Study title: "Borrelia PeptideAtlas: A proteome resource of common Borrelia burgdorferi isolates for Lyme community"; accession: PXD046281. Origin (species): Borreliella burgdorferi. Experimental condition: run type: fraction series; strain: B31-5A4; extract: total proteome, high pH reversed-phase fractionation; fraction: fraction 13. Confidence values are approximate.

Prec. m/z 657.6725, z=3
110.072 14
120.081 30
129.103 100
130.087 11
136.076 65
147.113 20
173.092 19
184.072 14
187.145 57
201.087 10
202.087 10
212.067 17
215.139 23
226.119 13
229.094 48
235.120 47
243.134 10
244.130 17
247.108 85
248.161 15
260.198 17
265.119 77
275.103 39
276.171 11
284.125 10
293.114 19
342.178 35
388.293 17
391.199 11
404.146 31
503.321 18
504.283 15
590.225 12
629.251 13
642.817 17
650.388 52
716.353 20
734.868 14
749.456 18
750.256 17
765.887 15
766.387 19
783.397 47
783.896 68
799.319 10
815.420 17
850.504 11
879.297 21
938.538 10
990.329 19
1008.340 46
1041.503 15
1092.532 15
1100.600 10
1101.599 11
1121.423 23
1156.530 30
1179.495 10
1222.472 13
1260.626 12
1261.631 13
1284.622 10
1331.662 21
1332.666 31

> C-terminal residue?
K, lysine.

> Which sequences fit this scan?
NNLVVFKDGSNGAM[Oxidation]FLTK [firm]

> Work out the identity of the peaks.
129.103: y1-H2O
229.094: b2
342.178: b3
120.081: imm. F
1156.530: y11
147.113: y1
716.353: y13++
766.387: y7-NH3
815.420: y15++
642.817: y12++
212.067: b2-NH3
765.887: y14++
1092.532: y11-CH4SO
1041.503: y10
248.161: y2
391.199: int FKD
130.087: y1-NH3
1284.622: y12

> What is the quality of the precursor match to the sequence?
Calculated m/z 657.6717 implies an error of +1.3 ppm.